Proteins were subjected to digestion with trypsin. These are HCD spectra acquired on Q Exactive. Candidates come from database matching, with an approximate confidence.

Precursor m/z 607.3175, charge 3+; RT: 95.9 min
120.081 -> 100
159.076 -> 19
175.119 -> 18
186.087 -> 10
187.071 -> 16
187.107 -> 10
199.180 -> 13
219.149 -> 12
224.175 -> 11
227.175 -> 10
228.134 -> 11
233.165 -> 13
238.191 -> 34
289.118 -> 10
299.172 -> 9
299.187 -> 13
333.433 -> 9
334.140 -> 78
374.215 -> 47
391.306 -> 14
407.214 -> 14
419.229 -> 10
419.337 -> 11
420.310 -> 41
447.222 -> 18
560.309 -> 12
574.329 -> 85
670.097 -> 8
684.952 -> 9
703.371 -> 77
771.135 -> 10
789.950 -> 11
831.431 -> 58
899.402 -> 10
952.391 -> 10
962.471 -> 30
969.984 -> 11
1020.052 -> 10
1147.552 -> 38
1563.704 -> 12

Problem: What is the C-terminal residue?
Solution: Residue: arginine (R).

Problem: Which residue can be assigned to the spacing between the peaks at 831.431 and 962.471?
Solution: Here the gap is 131.040, a match for methionine (M) with its residue mass of 131.040.

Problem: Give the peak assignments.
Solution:
175.12,y1
374.22,y3
574.33,y5
703.37,y6
831.43,y7
962.47,y8
1147.55,y10
187.07,b2
334.14,b3
447.22,b4
560.31,b5
407.21,y7-H2O 2+
159.08,a2
419.23,a4
186.09,int NA
199.18,int LL-CO
227.18,int LL
228.13,int IN
299.17,int INA
120.08,imm(F)

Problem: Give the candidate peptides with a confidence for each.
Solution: DAFLLINAMQESLAQR
Estimated confidence: 99%
Could also be: none close

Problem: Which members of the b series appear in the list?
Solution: b2, b3, b4 and b5.

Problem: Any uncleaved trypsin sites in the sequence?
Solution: No missed cleavages.

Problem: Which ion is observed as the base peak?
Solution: The ion observed at m/z 120.081 is imm(F). It represents the immonium ion of phenylalanine.